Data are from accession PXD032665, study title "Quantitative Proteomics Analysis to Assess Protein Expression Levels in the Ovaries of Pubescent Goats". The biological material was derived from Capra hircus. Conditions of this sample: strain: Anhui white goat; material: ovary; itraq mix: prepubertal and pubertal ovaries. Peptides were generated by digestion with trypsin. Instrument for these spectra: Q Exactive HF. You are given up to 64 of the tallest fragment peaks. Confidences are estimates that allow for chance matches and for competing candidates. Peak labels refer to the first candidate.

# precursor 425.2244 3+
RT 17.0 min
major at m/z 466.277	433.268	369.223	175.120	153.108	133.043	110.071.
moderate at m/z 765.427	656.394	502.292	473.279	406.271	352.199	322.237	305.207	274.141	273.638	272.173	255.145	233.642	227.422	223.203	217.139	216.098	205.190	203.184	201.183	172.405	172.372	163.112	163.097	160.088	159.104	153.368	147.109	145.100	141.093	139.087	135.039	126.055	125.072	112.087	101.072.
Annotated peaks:
101.072  imm(Q)
112.087  imm(R-NH3)
133.043  imm(C(cam))
175.120  y1
233.642  y4(2+)
255.145  y2-NH3
272.173  y2
352.199  y3-NH3
369.223  y3
433.268  b1
466.277  y4
Peptide matches:
1) [iTRAQ8plex]-QC[Carbamidomethyl]TNPPPR 99%
PTMs: an iTRAQ 8-plex tag on the N-terminus and carbamidomethylation on C2
Elemental formula: C46[13C]7H88N17[15N]O16S
Precursor mass error: -3.0 ppm
Share of listed intensity explained: 33%
Neutral mass: 1272.651 Da